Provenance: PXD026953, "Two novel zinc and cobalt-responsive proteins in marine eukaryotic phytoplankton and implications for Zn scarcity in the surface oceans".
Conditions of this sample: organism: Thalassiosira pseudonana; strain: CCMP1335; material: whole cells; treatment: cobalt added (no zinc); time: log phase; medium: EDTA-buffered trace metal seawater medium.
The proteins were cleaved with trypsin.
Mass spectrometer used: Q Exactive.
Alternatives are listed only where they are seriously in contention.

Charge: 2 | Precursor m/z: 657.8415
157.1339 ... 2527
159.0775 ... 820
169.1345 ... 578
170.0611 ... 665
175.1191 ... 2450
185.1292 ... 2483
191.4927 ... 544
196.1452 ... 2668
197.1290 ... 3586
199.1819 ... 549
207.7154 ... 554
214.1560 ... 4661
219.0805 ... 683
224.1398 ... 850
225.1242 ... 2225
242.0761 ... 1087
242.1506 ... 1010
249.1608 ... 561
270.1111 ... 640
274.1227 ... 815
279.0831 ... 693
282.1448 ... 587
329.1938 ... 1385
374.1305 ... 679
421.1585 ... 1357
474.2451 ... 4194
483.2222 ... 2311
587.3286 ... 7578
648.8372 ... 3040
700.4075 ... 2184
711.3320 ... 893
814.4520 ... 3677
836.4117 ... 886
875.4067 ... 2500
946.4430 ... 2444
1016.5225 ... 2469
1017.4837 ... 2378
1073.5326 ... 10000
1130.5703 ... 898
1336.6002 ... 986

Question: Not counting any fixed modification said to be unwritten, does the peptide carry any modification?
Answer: No, nothing to report.

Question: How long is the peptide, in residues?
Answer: Number of residues: 12.

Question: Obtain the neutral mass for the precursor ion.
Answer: 1313.668 Da = 2 × (m/z − 1.00728).

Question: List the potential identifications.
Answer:
  QLGSDNLLNNAR [0.99]

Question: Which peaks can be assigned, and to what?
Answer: 175.12 = y1, 474.25 = y4, 587.33 = y5, 700.41 = y6, 814.45 = y7, 1016.52 = y9, 1073.53 = y10, 242.15 = b2, 224.14 = b2-H2O, 225.12 = b2-NH3, 282.14 = b3-NH3, 483.22 = b5-H2O, 711.33 = b7-NH3, 214.16 = a2, 648.84 = prec-H2O^2, 374.13 = int(GSDN)

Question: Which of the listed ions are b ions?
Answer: b2.